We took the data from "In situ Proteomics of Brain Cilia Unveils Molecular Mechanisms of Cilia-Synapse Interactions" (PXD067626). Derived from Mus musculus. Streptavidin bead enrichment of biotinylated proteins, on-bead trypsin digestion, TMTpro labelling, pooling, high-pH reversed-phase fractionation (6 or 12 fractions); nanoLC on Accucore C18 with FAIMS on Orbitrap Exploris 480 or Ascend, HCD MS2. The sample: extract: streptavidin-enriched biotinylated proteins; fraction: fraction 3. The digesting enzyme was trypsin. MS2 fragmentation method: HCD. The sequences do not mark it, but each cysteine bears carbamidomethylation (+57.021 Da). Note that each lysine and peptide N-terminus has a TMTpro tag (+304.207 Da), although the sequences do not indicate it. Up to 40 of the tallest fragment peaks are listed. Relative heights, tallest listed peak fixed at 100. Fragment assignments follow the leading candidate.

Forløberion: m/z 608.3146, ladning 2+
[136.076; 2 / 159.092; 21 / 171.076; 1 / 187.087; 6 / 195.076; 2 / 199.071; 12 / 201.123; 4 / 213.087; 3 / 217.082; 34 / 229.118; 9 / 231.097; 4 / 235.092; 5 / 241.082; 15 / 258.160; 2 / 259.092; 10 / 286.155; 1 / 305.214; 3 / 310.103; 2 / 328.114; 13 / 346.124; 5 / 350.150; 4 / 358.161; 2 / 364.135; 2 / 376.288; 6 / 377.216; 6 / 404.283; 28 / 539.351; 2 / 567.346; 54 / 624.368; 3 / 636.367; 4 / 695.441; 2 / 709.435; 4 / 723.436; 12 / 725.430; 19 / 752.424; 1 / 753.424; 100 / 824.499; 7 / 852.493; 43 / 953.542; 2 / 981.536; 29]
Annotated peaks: 235.092 y2; 364.135 y3; 404.283 b1; 567.346 b2; 753.424 b3; 852.493 b4; 981.536 b5; 217.082 y2-18; 346.124 y3-18; 376.288 a1; 539.351 a2; 725.430 a3; 824.499 a4; 953.542 a5; 201.123 int(VE-28); 229.118 int(VE); 231.097 int(EE-28); 241.082 int(EE-18); 258.160 int(WV-28); 259.092 int(EE); 286.155 int(WV); 350.150 int(YW); 358.161 int(VEE); 136.076 imm Y; 159.092 imm W; 305.214 cleaved tag
Potential peptides:
#1 VYWVEES | strong, 95%
Modified residues: only the fixed ones
Share of listed intensity explained: 85%
Bond coverage: 5 of 6
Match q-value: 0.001
Species: Mus musculus
Stretches of unproven order: E6-S7